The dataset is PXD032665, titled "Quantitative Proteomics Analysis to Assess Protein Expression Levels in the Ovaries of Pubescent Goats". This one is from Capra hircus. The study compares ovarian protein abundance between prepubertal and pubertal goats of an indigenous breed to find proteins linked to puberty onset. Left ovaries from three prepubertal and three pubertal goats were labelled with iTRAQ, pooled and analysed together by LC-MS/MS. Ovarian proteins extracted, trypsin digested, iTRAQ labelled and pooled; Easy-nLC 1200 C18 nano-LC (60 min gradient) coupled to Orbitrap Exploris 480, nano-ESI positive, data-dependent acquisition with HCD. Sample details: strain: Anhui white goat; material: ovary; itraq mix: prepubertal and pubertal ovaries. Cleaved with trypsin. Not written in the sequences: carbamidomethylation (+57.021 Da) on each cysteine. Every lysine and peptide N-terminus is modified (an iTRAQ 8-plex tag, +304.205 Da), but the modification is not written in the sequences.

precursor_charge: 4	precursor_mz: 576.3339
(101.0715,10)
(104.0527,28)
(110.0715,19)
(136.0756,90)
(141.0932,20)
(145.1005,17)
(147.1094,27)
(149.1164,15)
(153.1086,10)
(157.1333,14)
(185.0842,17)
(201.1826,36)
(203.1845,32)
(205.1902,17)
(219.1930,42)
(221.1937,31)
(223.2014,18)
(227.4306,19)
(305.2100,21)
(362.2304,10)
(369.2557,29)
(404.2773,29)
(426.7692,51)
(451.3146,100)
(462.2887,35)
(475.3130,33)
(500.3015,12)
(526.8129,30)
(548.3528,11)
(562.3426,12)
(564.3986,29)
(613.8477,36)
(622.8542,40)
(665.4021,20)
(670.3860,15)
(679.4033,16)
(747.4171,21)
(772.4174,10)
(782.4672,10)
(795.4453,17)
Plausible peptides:
1. KN[+0.9840]FGTSLYSMIK [99%]
Monoisotopic mass: 2301.3171 Da | Precursor error: -4.6 ppm | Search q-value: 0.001 | Measured neutral mass: 2301.306 Da | Order not shown by the fragments: G4-S6, S9-M10
Identified fragments: 104.0527: imm. M | 136.0756: imm. Y | 305.2100: whole tag | 369.2557: b1++ | 426.7692: b2++ | 451.3146: y1 | 500.3015: b3++ | 564.3986: y2 | 613.8477: b6-H2O++ | 622.8542: b6++ | 670.3860: b7-H2O++ | 679.4033: b7++ | 782.4672: y4 | 795.4453: b9-H2O++